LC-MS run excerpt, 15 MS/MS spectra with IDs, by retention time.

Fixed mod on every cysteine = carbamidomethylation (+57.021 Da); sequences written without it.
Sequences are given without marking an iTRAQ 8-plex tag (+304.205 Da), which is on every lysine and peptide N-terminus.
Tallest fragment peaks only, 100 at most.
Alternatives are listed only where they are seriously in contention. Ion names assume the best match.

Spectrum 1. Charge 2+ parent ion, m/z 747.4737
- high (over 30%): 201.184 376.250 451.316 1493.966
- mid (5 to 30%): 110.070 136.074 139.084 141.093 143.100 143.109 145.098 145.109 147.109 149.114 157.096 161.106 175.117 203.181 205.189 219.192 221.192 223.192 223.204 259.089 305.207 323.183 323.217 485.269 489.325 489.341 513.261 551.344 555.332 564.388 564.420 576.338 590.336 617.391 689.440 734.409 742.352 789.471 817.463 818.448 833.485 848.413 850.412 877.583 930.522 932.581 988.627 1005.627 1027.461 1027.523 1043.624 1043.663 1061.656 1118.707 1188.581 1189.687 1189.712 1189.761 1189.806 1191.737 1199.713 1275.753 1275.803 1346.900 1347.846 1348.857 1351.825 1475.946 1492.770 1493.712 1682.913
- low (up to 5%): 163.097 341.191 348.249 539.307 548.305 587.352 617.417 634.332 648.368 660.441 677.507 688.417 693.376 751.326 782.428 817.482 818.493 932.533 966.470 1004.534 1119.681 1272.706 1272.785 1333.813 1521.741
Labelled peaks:
m/z 348.249: a1
m/z 376.250: b1
m/z 451.316: y1
m/z 489.341: b2
m/z 551.344: y7-NH3++
m/z 617.391: b3
m/z 688.417: b4
m/z 789.471: a5
m/z 817.482: b5
m/z 877.583: y5
m/z 1005.627: y6
m/z 1043.624: b7
m/z 1118.707: y7
Peptide call: AIQAELLK
Match probability: 99%
Alternatives: none
Molecular formula: C54[13C]14H120N16[15N]2O18 | Precursor error: -7.4 ppm | Bond coverage: 6 of 7 | Source protein: Peptidyl-prolyl cis-trans isomerase D (PPID, G3XEW7)

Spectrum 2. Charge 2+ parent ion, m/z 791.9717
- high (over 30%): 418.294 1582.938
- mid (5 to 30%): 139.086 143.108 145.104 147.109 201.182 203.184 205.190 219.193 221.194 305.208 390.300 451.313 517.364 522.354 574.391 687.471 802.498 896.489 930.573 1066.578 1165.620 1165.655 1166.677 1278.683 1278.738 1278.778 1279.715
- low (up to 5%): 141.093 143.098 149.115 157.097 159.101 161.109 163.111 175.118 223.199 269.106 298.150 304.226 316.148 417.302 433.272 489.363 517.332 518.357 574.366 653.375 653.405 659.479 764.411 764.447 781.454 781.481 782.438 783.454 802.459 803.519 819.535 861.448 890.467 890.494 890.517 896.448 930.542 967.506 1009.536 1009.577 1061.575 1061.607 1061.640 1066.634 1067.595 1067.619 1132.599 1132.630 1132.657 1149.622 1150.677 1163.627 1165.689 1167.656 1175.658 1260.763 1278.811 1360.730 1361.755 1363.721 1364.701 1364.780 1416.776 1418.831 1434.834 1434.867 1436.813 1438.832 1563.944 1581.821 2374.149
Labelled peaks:
m/z 390.300: a1
m/z 418.294: b1
m/z 451.313: y1
m/z 489.363: a2
m/z 517.364: b2
m/z 522.354: y2
m/z 574.391: b3
m/z 653.405: y3
m/z 659.479: a4
m/z 687.471: b4
m/z 781.454: y4
m/z 783.454: p-NH3++
m/z 802.498: b5
m/z 896.489: y5
m/z 930.542: b6
m/z 1009.577: y6
m/z 1061.607: b7
m/z 1066.578: y7
m/z 1132.630: b8
m/z 1165.655: y8
m/z 1582.938: p
Peptide call: IVGLDQMAK
Match probability: 99%
Alternatives: none
Molecular formula: C56[13C]14H123N17[15N]2O19S | Precursor error: -5.4 ppm | Bond coverage: 8 of 8 | Source protein: Myosin heavy chain 11 (MYH11, A0ABI7XLU1)

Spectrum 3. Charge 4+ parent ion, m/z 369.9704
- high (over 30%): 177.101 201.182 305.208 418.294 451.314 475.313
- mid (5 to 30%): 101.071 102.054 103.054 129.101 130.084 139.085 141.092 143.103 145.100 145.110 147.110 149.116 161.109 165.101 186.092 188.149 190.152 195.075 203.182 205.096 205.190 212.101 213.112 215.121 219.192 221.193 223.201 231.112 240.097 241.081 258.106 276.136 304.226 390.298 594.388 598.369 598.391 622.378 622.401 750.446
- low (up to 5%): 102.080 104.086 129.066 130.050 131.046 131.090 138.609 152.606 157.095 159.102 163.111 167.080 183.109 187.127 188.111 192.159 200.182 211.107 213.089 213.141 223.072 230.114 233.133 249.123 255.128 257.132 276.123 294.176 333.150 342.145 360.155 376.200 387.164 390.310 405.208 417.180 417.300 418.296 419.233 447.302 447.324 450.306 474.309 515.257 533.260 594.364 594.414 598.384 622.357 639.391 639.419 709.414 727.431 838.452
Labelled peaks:
m/z 101.071: immonium Q
m/z 102.054: immonium E
m/z 390.298: a1
m/z 418.296: b1
m/z 447.324: a2
m/z 451.314: y1
m/z 475.313: b2
m/z 594.388: a3
m/z 598.384: y2
m/z 622.378: b3
m/z 709.414: y3-H2O
m/z 727.431: y3
m/z 750.446: b4
m/z 838.452: y4-NH3
Peptide call: LGFQEFK
Match probability: 99%
Alternatives: none
Molecular formula: C56[13C]14H109N15[15N]2O17 | Precursor error: -4.9 ppm | Bond coverage: 6 of 6 | Source protein: EF-hand domain-containing protein (PCYOX1, A0ABI7ZTT2)

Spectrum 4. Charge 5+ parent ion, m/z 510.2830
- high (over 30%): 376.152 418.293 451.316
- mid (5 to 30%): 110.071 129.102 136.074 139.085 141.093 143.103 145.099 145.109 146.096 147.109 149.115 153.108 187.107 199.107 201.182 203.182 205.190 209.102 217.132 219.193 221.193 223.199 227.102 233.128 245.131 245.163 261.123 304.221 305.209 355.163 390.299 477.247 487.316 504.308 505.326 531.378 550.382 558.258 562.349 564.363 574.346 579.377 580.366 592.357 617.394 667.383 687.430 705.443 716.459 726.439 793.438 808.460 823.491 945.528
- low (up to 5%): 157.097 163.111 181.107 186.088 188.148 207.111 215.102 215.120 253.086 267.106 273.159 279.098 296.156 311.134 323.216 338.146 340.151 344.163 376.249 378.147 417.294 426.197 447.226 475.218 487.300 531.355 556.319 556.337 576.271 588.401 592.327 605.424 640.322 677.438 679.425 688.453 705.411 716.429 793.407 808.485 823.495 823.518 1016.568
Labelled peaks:
m/z 110.071: immonium H
m/z 136.074: immonium Y
m/z 305.209: whole tag
m/z 338.146: internal AHE
m/z 390.299: a1
m/z 418.293: b1
m/z 426.197: internal PEQA
m/z 451.316: y1
m/z 475.218: internal PYDV
m/z 550.382: y2
m/z 556.319: y7-H2O++
m/z 592.327: y8-NH3++
m/z 679.425: y3
m/z 793.438: b4
m/z 808.460: y4
m/z 945.528: y5
m/z 1016.568: y6
Peptide call: LPYDVTPEQALAHEEVK
Match probability: 99%
Alternatives: none
Molecular formula: C101[13C]14H183N27[15N]2O35 | Precursor error: -2.2 ppm | Bond coverage: 8 of 16 | Source protein: IQ motif containing GTPase activating protein 1 (IQGAP1, A0ABI7Y4J9)
Another precursor seems to contribute: LSSLPFQK, 3+, precursor 509.98. Ions: b2 505.326, y2 579.377, b3 592.357, b4 705.443, y3 726.439, y4 823.495

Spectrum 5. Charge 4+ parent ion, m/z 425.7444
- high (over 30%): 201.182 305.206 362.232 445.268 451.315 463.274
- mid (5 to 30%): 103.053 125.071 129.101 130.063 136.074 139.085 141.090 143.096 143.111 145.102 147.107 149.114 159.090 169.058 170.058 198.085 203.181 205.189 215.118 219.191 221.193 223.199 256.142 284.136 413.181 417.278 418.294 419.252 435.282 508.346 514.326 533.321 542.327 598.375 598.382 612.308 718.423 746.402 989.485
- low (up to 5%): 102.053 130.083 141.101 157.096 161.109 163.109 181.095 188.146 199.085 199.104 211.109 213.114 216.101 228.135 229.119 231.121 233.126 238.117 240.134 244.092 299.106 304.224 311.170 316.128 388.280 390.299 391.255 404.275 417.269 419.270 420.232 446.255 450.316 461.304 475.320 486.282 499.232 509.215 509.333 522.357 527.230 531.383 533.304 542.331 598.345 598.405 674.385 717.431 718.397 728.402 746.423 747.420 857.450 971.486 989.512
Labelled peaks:
m/z 102.053: immonium E
m/z 159.090: immonium W
m/z 228.135: internal GGL
m/z 244.092: internal EGG
m/z 362.232: b1
m/z 413.181: internal PWE
m/z 435.282: a2
m/z 445.268: b2-H2O
m/z 451.315: y1
m/z 463.274: b2
m/z 542.327: b3-H2O
m/z 598.382: y2
m/z 728.402: b4-H2O
m/z 746.423: b4
m/z 857.450: b5-H2O
m/z 971.486: b7-H2O
m/z 989.512: b7
Peptide call: GTPWEGGLFK
Match probability: 99%
Alternatives: none
Molecular formula: C66[13C]14H122N18[15N]2O20 | Precursor error: -4.1 ppm | Bond coverage: 6 of 9

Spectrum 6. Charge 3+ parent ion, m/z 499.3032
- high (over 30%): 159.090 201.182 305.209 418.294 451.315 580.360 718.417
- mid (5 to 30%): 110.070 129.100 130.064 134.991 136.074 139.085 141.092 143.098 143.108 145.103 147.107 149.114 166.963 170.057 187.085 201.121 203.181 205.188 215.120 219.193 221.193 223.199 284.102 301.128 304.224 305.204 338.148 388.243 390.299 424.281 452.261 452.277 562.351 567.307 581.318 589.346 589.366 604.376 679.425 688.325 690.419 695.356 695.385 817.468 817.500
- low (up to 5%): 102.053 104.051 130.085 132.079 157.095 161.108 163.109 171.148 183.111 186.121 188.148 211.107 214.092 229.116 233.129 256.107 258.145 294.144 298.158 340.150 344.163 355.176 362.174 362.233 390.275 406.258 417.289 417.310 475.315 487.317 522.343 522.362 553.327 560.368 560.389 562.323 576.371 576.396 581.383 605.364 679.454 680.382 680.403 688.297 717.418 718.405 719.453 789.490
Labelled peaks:
m/z 102.053: immonium E
m/z 159.090: immonium W
m/z 305.209: whole tag
m/z 390.299: a1
m/z 418.294: b1
m/z 451.315: y1
m/z 562.351: y2-H2O
m/z 576.371: a2
m/z 580.360: y2
m/z 604.376: b2
m/z 679.425: y3
m/z 690.419: a3
m/z 718.417: b3
m/z 789.490: a4
m/z 817.500: b4
Peptide call: IWNVVEK
Match probability: 95%
Alternatives: none
Molecular formula: C56[13C]14H114N16[15N]2O17 | Precursor error: -9.5 ppm | Bond coverage: 6 of 6 | Source protein: Complement C3 (C3, A0ABI8ASK7)

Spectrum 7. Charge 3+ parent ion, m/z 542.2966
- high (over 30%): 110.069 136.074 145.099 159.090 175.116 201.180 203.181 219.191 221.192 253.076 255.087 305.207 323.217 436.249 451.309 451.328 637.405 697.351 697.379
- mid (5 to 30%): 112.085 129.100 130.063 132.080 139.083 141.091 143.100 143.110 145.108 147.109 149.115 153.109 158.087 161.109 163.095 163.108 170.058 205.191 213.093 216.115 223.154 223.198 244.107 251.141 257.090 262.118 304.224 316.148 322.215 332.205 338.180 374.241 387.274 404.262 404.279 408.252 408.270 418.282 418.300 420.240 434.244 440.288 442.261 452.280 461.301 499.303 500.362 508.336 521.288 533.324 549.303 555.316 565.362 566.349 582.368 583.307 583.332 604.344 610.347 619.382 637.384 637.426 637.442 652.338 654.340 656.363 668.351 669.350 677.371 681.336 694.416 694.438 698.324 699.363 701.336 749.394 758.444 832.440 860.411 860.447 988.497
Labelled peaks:
m/z 136.074: immonium Y
m/z 159.090: immonium W
m/z 408.252: a1
m/z 436.249: b1
m/z 555.316: a2
m/z 583.332: b2
m/z 637.405: y2
m/z 694.416: y3
m/z 697.351: b3
m/z 988.497: b6
Peptide call: MFNYAGWK
Match probability: 95%
Alternatives: none
Molecular formula: C63[13C]14H113N17[15N]2O17S | Precursor error: -0.8 ppm | Bond coverage: 5 of 7 | Source protein: Ceramide synthase 2 (CERS2, A0ABI7ZZI1)

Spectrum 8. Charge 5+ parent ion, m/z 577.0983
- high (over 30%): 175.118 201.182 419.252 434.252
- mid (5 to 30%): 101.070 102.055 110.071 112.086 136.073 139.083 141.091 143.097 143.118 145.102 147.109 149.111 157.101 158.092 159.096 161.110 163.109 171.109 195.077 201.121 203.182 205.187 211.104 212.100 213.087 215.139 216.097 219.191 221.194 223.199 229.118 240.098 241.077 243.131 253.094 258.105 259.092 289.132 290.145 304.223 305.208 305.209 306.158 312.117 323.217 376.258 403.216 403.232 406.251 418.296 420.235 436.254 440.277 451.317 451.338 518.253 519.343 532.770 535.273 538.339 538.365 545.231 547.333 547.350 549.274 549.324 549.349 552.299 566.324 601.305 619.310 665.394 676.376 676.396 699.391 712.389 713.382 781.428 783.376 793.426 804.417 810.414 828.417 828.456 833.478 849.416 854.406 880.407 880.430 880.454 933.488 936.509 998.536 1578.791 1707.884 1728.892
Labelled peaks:
m/z 101.070: immonium Q
m/z 102.055: immonium E
m/z 110.071: immonium H
m/z 112.086: immonium R-NH3
m/z 158.092: y1-NH3
m/z 175.118: y1
m/z 290.145: y2
m/z 305.209: whole tag
m/z 403.232: y3
m/z 434.252: b1
m/z 518.253: y4
m/z 519.343: a2
m/z 547.333: b2
m/z 676.376: b3
m/z 783.376: y6
m/z 880.430: y7
m/z 933.488: b5
m/z 1578.791: y13
Peptide call: EIEQEAAVEVSQLRDPQHDLDR
Match probability: 99%
Alternatives: none
Molecular formula: C114[13C]7H197N36[15N]O44 | Precursor error: +1.1 ppm | Bond coverage: 11 of 21 | Source protein: Cytochrome b-c1 complex subunit Rieske, mitochondrial (UQCRFS1, A0ABI7W692)

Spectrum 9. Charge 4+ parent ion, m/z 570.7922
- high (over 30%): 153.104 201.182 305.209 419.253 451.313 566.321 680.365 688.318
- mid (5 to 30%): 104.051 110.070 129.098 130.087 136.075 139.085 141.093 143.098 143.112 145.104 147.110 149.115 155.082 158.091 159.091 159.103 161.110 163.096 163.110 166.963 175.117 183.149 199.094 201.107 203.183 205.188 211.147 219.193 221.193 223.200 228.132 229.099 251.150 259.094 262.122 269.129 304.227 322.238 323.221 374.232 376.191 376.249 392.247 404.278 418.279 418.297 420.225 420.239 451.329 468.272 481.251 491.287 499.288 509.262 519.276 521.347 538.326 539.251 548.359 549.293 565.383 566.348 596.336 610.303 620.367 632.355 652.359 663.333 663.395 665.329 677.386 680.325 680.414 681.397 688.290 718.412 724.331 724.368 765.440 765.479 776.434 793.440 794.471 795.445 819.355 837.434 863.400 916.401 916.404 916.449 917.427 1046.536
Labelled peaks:
m/z 104.051: immonium M
m/z 110.070: immonium H
m/z 136.075: immonium Y
m/z 158.091: y1-NH3
m/z 175.117: y1
m/z 376.191: y3
m/z 392.247: a1
m/z 420.239: b1
m/z 539.251: y4
m/z 549.293: y9++
m/z 610.303: y5
m/z 665.329: b3
m/z 724.331: y6
m/z 837.434: y7
m/z 916.404: b6-NH3
m/z 1046.536: b7
Peptide call: DMNPGNLHLFINAYNSR
Match probability: 90%
Alternatives: none
Molecular formula: C93[13C]7H154N29[15N]O29S | Precursor error: -1.2 ppm | Bond coverage: 10 of 16 | Source protein: N-myc downstream-regulated gene 1 protein (NDRG1, A0ABI7WCY6)

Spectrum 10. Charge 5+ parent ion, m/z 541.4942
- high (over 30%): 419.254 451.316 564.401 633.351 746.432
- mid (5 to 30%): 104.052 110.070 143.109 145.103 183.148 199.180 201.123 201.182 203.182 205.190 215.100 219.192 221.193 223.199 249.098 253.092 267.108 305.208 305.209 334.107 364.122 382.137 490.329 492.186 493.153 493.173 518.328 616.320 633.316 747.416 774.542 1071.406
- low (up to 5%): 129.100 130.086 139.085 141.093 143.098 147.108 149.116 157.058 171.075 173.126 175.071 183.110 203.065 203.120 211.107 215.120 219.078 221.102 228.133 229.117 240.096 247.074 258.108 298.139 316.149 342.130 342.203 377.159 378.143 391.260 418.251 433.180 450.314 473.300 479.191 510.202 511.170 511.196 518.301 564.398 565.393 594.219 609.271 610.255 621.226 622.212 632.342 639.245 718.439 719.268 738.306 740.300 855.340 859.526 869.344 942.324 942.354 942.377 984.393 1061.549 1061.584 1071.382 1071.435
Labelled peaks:
m/z 104.052: immonium M
m/z 110.070: immonium H
m/z 175.071: internal SD-CO
m/z 201.123: internal LS
m/z 203.065: internal SD
m/z 219.078: internal DM-CO
m/z 228.133: internal VQ
m/z 229.117: internal DL
m/z 240.096: internal QE-H2O
m/z 247.074: internal DM
m/z 249.098: internal EH-H2O
m/z 253.092: internal HD
m/z 258.108: internal QE
m/z 267.108: internal EH
m/z 298.139: internal LSD-H2O
m/z 316.149: internal LSD
m/z 334.107: internal SDM
m/z 342.130: internal DEP
m/z 342.203: internal DLL
m/z 364.122: internal EHD-H2O
m/z 382.137: internal EHD
m/z 391.260: a1
m/z 419.254: b1
m/z 451.316: y1
m/z 479.191: internal HDEP
m/z 490.329: a2
m/z 518.328: b2
m/z 564.401: y2
m/z 616.320: b3-NH3
m/z 633.351: b3
m/z 718.439: a4
m/z 746.432: b4
m/z 747.416: y10-H2O++
m/z 774.542: y4
m/z 859.526: b5
m/z 1061.584: b7
Peptide call: NVDLLSDMVQEHDEPILK
Match probability: 99%
Alternatives: none
Molecular formula: C104[13C]14H195N29[15N]2O38S | Precursor error: -2.4 ppm | Bond coverage: 9 of 17 | Source protein: Nucleosome assembly protein 1 like 1 (NAP1L1, A0ABI7WVD6)

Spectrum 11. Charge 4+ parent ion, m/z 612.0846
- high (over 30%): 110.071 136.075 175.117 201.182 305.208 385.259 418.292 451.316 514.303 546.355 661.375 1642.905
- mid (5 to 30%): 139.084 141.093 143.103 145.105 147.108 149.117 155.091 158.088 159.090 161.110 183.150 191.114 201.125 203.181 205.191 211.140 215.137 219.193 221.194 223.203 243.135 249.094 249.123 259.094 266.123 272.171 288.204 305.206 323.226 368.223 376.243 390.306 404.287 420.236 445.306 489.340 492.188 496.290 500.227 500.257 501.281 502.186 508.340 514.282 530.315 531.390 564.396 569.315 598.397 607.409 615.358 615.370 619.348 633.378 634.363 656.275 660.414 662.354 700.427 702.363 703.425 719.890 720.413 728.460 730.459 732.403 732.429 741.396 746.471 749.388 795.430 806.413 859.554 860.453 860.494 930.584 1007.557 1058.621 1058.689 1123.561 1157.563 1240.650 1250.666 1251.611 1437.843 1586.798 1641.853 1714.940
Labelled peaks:
m/z 110.071: immonium H
m/z 175.117: y1
m/z 288.204: y2
m/z 368.223: y3-NH3
m/z 385.259: y3
m/z 390.306: a1
m/z 418.292: b1
m/z 496.290: y4-H2O
m/z 514.303: y4
m/z 546.355: b2
m/z 615.370: b3-H2O
m/z 633.378: b3
m/z 661.375: y5
m/z 719.890: b10++
m/z 728.460: b4-H2O
m/z 732.403: y6
m/z 746.471: b4
m/z 859.554: b5
m/z 860.453: y8
m/z 930.584: b6
m/z 1586.798: y14
m/z 1642.905: b12
Peptide call: LQSLLAQHQDFGAAFEPLR
Match probability: 99%
Alternatives: none
Molecular formula: C104[13C]7H173N30[15N]O31 | Precursor error: -1.1 ppm | Bond coverage: 15 of 18 | Source protein: KASH domain-containing protein (SYNE3, A0ABI7XMI5)

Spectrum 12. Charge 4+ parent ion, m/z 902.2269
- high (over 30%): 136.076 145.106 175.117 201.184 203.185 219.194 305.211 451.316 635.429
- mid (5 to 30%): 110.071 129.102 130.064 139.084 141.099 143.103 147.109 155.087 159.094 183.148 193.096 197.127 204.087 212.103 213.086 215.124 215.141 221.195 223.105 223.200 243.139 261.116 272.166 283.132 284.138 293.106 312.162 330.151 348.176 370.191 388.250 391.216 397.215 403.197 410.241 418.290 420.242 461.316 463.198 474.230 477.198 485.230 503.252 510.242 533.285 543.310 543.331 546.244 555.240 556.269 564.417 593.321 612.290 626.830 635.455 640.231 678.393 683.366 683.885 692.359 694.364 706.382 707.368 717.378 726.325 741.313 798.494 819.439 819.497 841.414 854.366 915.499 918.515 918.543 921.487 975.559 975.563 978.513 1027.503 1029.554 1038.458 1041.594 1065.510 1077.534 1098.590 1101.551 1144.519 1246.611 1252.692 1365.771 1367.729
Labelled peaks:
m/z 110.071: immonium H
m/z 136.076: immonium Y
m/z 272.166: b2++
m/z 305.211: whole tag
m/z 410.241: b4++
m/z 451.316: y1
m/z 477.198: internal PSYE
m/z 543.310: b2
m/z 626.830: b8++
m/z 635.429: y3
m/z 678.393: a3
m/z 683.366: b9++
m/z 706.382: b3
m/z 798.494: y4
m/z 918.543: b5
m/z 921.487: b13++
m/z 975.559: b6
m/z 1041.594: y6
m/z 1098.590: y7
m/z 1365.771: b9
Peptide call: THYIVGYNLPSYEYLYNLGDQYALK
Match probability: 99%
Alternatives: none
Molecular formula: C156[13C]14H249N37[15N]2O47 | Precursor error: +2.3 ppm | Bond coverage: 13 of 24 | Source protein: Dolichyl-diphosphooligosaccharide--protein glycosyltransferase subunit 1 (RPN1, A0ABI7X044)

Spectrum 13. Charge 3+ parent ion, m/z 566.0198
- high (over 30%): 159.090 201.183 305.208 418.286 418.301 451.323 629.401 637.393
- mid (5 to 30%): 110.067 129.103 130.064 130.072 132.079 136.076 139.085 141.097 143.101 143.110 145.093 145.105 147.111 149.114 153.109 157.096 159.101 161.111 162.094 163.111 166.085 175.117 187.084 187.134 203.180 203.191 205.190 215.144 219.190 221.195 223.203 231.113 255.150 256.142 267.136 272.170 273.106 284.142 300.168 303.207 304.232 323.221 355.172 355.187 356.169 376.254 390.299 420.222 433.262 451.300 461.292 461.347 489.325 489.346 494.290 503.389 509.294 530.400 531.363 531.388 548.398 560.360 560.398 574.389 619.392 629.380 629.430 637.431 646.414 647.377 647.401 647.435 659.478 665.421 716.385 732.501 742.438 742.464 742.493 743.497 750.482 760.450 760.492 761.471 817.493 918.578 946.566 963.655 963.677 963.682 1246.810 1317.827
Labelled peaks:
m/z 159.090: immonium W
m/z 390.299: a1
m/z 418.301: b1
m/z 451.323: y1
m/z 461.347: a2
m/z 489.325: b2
m/z 560.360: b3
m/z 629.401: b4-H2O
m/z 637.393: y2
m/z 647.401: b4
m/z 742.464: b5-H2O
m/z 750.482: y3
m/z 760.492: b5
m/z 946.566: b6
Peptide call: LAASLWLWK
Match probability: 99%
Alternatives: none
Molecular formula: C69[13C]14H130N18[15N]2O17 | Precursor error: +2.5 ppm | Bond coverage: 8 of 8 | Source protein: Activity dependent neuroprotector homeobox (ADNP, A0ABI7ZFC1)

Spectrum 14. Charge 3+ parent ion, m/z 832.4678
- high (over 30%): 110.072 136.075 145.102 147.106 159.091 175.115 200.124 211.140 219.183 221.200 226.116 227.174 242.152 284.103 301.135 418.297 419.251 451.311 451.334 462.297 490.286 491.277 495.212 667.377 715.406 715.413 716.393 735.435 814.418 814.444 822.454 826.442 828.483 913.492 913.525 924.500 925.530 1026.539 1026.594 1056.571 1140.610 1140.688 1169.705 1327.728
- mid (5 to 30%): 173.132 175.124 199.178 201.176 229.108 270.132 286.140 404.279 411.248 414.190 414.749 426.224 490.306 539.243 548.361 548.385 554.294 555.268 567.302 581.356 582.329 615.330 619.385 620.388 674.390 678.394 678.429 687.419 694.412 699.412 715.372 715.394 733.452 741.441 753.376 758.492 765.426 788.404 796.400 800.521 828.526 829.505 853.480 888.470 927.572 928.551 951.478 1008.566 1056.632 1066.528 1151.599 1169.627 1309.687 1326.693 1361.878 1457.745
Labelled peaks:
m/z 110.072: immonium H
m/z 159.091: immonium W
m/z 419.251: b2
m/z 426.224: y3
m/z 462.297: a3
m/z 490.286: b3
m/z 667.377: y5
m/z 715.406: b5
m/z 814.444: y6
m/z 828.483: b6
m/z 913.492: y7
m/z 927.572: b7
m/z 1026.594: y8
m/z 1140.610: y9
m/z 1169.705: b9
m/z 1309.687: y10-NH3
m/z 1326.693: y10
Peptide call: GGAPQLVELWNLVFIQHNR
Match probability: 99%
Alternatives: none
Molecular formula: C108[13C]7H179N32[15N]O29 | Precursor error: +2.6 ppm | Bond coverage: 12 of 18 | Source protein: Alanine--tRNA ligase (AARS2, A0ABI7YUM6)

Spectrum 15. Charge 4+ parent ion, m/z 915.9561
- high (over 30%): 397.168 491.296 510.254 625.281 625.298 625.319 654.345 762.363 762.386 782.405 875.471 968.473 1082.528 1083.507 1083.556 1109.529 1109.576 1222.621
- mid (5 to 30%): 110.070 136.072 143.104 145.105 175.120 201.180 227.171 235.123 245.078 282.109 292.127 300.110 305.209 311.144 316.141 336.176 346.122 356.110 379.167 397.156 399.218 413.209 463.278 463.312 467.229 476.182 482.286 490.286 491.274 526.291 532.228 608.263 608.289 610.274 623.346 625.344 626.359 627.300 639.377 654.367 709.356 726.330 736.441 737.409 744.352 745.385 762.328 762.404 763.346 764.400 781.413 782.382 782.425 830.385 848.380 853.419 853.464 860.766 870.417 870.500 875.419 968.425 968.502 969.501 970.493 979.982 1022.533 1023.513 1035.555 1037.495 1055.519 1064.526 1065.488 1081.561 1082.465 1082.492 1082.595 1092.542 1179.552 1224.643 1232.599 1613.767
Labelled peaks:
m/z 110.070: immonium H
m/z 175.120: y1
m/z 346.122: internal TED
m/z 397.168: internal PPSD
m/z 399.218: y3
m/z 491.296: b1
m/z 510.254: internal PPSDL
m/z 608.289: y5-NH3
m/z 625.298: y5
m/z 626.359: a2
m/z 654.345: b2
m/z 744.352: y6-H2O
m/z 762.363: y6
m/z 764.400: b3-H2O
m/z 782.405: b3
m/z 853.464: b4
m/z 968.473: b5
m/z 1022.533: y8
m/z 1064.526: b6-H2O
m/z 1065.488: b6-NH3
m/z 1082.528: b6
m/z 1083.556: y18-NH3++
m/z 1092.542: y9-NH3
m/z 1109.529: y9
m/z 1179.552: b7
m/z 1222.621: y10
m/z 1232.599: y21-H2O++
m/z 1613.767: y13
Peptide call: WYQADNPPSDLLLTEDEFLSFLHPEHSR
Match probability: 99%
Alternatives: none
Molecular formula: C160[13C]7H242N41[15N]O51 | Precursor error: +3.1 ppm | Bond coverage: 15 of 27 | Source protein: 45 kDa calcium-binding protein (SDF4, A0ABI7Z9B6)

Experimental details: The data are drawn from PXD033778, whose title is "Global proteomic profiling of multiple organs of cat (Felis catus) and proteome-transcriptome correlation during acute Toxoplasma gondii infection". The sample derives from Felis catus. Experimental condition: time: 7 days post-infection. Proteins were cut into peptides with trypsin. What were the spectra measured on? TripleTOF 5600.